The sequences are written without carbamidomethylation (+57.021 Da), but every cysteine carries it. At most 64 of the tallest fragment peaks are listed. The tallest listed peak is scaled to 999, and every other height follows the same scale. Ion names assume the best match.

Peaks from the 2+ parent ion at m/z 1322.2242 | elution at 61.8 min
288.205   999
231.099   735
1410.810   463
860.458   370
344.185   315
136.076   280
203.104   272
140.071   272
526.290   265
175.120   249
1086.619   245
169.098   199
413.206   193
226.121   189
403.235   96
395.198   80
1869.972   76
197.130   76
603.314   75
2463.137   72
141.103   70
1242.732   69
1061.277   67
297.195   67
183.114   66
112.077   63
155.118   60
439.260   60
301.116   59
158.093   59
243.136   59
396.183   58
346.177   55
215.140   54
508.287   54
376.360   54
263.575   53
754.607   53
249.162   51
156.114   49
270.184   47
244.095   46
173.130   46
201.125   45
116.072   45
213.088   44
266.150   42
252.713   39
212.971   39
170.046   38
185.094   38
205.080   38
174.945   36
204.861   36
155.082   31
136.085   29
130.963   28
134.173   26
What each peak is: imm. Y (136.076) | internal PA-28 (141.103) | y1-17 (158.093) | internal PA (169.098) | internal SL-28 (173.130) | y1 (175.120) | internal SL-18 (183.114) | internal SL (201.125) | a2 (203.104) | b2-18 (213.088) | internal EL-28 (215.140) | internal PAG (226.121) | b2 (231.099) | internal EL (243.136) | internal NE (244.095) | internal GVL (270.184) | y2 (288.205) | internal NEG (301.116) | b3 (344.185) | y3 (403.235) | b4-18 (439.260) | y5 (603.314) | y8 (860.458) | y10 (1086.619) | y12 (1242.732) | y14 (1410.810)
Peptide: TELLYSLNEGLPAGVLIGSLAEDLR [very likely, 90%]
Molecular formula: C118H195N29O39
Theoretical neutral mass: 2642.4167 Da
Error: +6.5 ppm
Matched intensity: 70%
Protein: Protocadherin-20 (PCDH20, Q8N6Y1)
Residues: 66-90
Precursor neutral mass: 2642.434 Da

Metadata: Sampled organism(s): Homo sapiens. The technique used to fragment the peptides was HCD.